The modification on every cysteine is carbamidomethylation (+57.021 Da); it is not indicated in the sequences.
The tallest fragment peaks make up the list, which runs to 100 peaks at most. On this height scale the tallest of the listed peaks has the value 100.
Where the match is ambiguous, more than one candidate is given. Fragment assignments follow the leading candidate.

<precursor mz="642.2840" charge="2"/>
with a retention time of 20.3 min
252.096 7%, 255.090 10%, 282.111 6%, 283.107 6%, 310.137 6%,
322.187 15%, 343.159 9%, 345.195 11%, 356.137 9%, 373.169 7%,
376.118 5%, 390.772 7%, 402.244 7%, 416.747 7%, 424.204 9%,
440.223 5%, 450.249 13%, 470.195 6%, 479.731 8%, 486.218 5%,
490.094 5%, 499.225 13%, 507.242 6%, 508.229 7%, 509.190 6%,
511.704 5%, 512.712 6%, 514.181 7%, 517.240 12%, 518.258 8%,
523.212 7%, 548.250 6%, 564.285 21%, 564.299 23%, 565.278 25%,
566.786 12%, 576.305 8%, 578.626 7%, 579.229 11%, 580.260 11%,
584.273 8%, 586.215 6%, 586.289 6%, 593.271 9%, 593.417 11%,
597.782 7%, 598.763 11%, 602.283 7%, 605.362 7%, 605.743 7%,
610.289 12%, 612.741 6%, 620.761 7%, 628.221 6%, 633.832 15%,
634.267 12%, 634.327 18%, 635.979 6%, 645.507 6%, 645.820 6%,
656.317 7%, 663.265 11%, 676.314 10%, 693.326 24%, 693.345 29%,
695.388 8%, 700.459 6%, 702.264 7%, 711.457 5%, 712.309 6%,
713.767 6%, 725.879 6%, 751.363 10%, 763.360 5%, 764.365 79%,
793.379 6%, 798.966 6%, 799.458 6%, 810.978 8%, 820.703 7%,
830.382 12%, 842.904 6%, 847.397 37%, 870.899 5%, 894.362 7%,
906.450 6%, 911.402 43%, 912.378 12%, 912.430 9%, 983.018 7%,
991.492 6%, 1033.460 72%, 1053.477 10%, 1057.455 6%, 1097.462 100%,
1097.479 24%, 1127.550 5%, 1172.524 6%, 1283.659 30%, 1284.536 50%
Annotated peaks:
y2+ +FR: 322.187
y3+ +Q: 450.249
y4+ +N: 564.285
y5+ +E: 693.326
y6+ +A: 764.365
y7+ +M(+15.99): 911.402
y9+ +GE: 1097.462
y10++ +V: 598.763
b4+: 373.169
y7-CH4SO+: 847.397
y7-NH3+: 894.362
y9-CH4SO+: 1033.460
b7-H2O+: 702.264
precursor-CH4SO++: 610.289
Candidate sequences:
* SVGEM(+15.99)AENQFR: 99%
PTMs: oxidation on M5; Chemical formula: C52H82N16O20S; Calculated monoisotopic mass: 1282.5612 Da; Explained intensity: 36%; Backbone bonds with an ion: 8 of 10; Protein's organism: Escherichia coli; Residues whose order the peaks leave open: G3-E4, F10-R11

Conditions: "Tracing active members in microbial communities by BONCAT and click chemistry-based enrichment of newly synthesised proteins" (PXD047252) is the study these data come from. Species in the dataset: Saccharomyces cerevisiae and Escherichia coli str. K-12 substr. W3110. Conditions of this sample: extract: newly synthesised protein eluate (amino acid-blocked streptavidin beads). Proteolysis was carried out with trypsin. These spectra were measured on Bruker Daltonics timsTOF series.